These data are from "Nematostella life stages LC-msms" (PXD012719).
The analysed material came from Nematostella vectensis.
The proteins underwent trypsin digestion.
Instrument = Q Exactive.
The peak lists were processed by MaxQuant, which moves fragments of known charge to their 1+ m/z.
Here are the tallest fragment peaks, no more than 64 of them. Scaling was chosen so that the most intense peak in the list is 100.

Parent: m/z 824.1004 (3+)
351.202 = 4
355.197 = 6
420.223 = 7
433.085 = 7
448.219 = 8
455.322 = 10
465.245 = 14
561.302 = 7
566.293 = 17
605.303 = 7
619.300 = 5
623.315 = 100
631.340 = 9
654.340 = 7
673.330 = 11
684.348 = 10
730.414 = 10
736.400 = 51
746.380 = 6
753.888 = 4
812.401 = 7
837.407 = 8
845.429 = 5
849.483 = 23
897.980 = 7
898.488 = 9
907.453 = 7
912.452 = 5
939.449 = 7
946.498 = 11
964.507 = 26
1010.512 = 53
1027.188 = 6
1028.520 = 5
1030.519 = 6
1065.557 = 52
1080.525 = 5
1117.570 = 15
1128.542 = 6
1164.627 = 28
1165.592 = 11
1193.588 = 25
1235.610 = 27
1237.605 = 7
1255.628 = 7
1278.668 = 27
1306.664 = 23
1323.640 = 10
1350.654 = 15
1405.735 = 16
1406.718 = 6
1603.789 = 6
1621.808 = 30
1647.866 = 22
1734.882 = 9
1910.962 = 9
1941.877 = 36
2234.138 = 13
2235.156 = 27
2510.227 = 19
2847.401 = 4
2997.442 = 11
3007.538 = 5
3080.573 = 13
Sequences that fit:
- LGNYLDPEKYIVTDLLGTGGFGK (prob. 0.99)
Chemical formula: C114H176N26O35 | Error: +0.1 ppm | Protein match: Uncharacterized protein (NEMVEDRAFT_v1g240796, A7RUK0) | Species: Nematostella vectensis | Neutral mass: 2469.279 Da | Order taken from the database: L1-Y4, P7-K9, F21-K23
Peak annotations:
351.202 = 4 [y3]
355.197 = 6 [internal-PEK]
420.223 = 7 [a4]
433.085 = 7 [unassigned]
448.219 = 8 [b4]
455.322 = 10 [unassigned]
465.245 = 14 [y5]
561.302 = 7 [b5]
566.293 = 17 [y6]
605.303 = 7 [y7-H2O]
619.300 = 5 [unassigned]
623.315 = 100 [y7]
631.340 = 9 [internal-PEKYI]
654.340 = 7 [unassigned]
673.330 = 11 [unassigned]
684.348 = 10 [unassigned]
730.414 = 10 [internal-PEKYIV]
736.400 = 51 [y8]
746.380 = 6 [unassigned]
753.888 = 4 [b13^2]
812.401 = 7 [unassigned]
837.407 = 8 [unassigned]
845.429 = 5 [unassigned]
849.483 = 23 [y9]
897.980 = 7 [y17^2]
898.488 = 9 [y17^2 13C]
907.453 = 7 [unassigned]
912.452 = 5 [unassigned]
939.449 = 7 [unassigned]
946.498 = 11 [y10-H2O]
964.507 = 26 [y10]
1010.512 = 53 [unassigned]
1027.188 = 6 [unassigned]
1028.520 = 5 [unassigned]
1030.519 = 6 [b9]
1065.557 = 52 [y11]
1080.525 = 5 [unassigned]
1117.570 = 15 [unassigned]
1128.542 = 6 [unassigned]
1164.627 = 28 [y12]
1165.592 = 11 [a10]
1193.588 = 25 [b10]
1235.610 = 27 [unassigned]
1237.605 = 7 [unassigned]
1255.628 = 7 [unassigned]
1278.668 = 27 [a11]
1306.664 = 23 [b11]
1323.640 = 10 [unassigned]
1350.654 = 15 [unassigned]
1405.735 = 16 [b12]
1406.718 = 6 [unassigned]
1603.789 = 6 [b14-H2O]
1621.808 = 30 [b14]
1647.866 = 22 [unassigned]
1734.882 = 9 [b15]
1910.962 = 9 [unassigned]
1941.877 = 36 [unassigned]
2234.138 = 13 [unassigned]
2235.156 = 27 [unassigned]
2510.227 = 19 [unassigned]
2847.401 = 4 [unassigned]
2997.442 = 11 [unassigned]
3007.538 = 5 [unassigned]
3080.573 = 13 [unassigned]